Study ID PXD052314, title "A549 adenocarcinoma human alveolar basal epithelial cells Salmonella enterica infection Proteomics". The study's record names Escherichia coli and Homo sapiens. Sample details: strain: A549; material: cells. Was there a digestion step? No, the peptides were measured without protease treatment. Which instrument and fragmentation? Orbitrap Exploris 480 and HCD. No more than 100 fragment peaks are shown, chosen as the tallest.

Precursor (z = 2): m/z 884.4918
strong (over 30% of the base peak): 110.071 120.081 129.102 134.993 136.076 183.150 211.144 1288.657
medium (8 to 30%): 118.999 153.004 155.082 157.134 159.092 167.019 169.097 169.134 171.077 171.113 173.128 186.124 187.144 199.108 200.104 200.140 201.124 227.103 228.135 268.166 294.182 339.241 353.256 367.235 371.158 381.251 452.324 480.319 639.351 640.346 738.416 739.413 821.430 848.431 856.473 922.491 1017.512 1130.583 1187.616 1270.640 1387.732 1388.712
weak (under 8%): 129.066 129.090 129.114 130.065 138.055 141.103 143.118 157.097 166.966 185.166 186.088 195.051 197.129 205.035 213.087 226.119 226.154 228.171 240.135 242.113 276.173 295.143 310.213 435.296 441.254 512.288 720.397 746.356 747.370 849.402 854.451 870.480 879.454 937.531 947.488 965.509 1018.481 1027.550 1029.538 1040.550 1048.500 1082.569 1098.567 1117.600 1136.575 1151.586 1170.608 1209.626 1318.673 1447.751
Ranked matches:
1) LGPLVTGLYDVQAFKF (99%)
Elemental formula: C86H130N18O22; Share of listed intensity explained: 35%; Backbone bonds with an ion: 13 of 15; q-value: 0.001; Organism: Homo sapiens; Residues whose order the peaks leave open: L1-G2, K15-F16
Identified fragments: 294.182 (y2); 441.254 (y3); 512.288 (y4); 640.346 (y5); 739.413 (y6); 854.451 (y7); 1017.512 (y8); 1130.583 (y9); 1187.616 (y10); 1288.657 (y11); 1387.732 (y12); 171.113 (b2); 268.166 (b3); 381.251 (b4); 480.319 (b5); 276.173 (y2-H2O); 1270.640 (y11-H2O); 143.118 (a2); 353.256 (a4); 452.324 (a5); 310.213 (int. PLV); 367.235 (int. GPLV); 120.081 (immonium F); 136.076 (immonium Y)